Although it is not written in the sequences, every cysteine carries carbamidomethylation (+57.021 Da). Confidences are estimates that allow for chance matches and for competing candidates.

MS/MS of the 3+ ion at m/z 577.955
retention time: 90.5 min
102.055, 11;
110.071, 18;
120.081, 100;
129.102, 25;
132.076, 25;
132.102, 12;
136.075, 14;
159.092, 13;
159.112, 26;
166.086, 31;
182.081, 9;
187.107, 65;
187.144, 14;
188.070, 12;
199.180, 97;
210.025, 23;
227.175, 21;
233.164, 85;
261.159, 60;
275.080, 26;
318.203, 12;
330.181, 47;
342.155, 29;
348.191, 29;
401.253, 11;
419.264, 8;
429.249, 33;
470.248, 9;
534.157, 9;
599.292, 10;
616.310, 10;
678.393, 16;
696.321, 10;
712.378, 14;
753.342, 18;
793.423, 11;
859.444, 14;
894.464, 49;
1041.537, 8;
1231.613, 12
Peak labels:
342.155: y2
470.248: y3
599.292: y4
712.378: y5
859.444: y6
1231.613: y10
616.310: y10 2+
696.321: y11 2+
753.342: y12 2+
227.175: b2
199.180: a2
102.055: immonium E
110.071: immonium H
120.081: immonium F
159.092: immonium W
Peptide call: LINCSGDIFLEKHW (99%)
PTMs: only the fixed ones
Chemical formula: C79H118N20O22S
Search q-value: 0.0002
Source protein: AP-3 complex subunit mu-1 (AP3M1, Q9Y2T2)
Position in protein: 7-20
Neutral mass: 1730.843 Da
Stretches of unproven order: S5-I8, H13-W14

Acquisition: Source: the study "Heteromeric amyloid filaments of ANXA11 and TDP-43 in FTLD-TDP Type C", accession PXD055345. The biological source of the sample is Homo sapiens. The sample: material: prefrontal cortex, sarkosyl-insoluble filament extract; clinical group: FTLD-TDP type C; extract: sarkosyl-insoluble, chymotrypsin digest; fraction: 1. enzyme=chymotrypsin. How were the spectra acquired? On Q Exactive Plus, using HCD.